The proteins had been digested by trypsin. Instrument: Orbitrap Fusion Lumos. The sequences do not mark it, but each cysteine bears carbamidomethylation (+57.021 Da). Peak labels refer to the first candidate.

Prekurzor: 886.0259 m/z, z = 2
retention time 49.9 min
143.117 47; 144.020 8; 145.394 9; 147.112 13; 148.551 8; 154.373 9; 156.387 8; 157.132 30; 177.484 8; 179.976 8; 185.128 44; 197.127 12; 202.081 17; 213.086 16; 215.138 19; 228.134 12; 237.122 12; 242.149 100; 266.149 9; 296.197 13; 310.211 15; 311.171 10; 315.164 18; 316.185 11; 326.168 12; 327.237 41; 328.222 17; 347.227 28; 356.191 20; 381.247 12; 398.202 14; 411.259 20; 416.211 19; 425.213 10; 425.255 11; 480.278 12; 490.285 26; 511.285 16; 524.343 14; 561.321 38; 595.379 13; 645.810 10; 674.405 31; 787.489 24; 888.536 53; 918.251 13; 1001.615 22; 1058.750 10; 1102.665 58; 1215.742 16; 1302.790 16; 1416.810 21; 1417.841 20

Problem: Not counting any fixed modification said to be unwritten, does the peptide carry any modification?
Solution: Yes, it bears methylation on E14.

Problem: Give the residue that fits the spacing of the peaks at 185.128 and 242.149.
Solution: The match is glycine (G): gap 57.021, residue mass 57.021.

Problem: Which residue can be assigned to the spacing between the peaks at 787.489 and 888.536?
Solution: The peaks are 101.047 apart, matching threonine (T) with residue mass 101.048.

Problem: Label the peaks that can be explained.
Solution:
- 242.149: b3
- 1102.665: y10
- 888.536: y8
- 185.128: b2
- 561.321: y5
- 674.405: y6
- 157.132: a2
- 347.227: y3
- 490.285: y4
- 787.489: y7
- 1001.615: y9
- 356.191: int. AGIN
- 416.211: int. NSLT
- 215.138: int. LT
- 315.164: int. INS
- 202.081: int. NS
- 328.222: int. LTI
- 1302.790: y12
- 1215.742: y11
- 310.211: int. LTI-H2O
- 147.112: y1
- 197.127: int. LT-H2O
- 228.134: int. IN
- 316.185: int. TIT

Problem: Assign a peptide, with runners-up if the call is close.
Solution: LAGINSLTITLLAE[+14.0157]SLK (prob. 90%)

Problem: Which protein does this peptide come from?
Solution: Lipid/polyisoprenoid-binding YceI-like domain-containing protein (Fjoh_1781, A5FJ05), residues 66 to 82.

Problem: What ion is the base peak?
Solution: m/z 242.149 is due to b3, that is, the first 3 residues (LAG), charge 1+.

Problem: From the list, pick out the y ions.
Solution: y1, y3, y4, y5, y6, y7, y8, y9, y10, y11 and y12.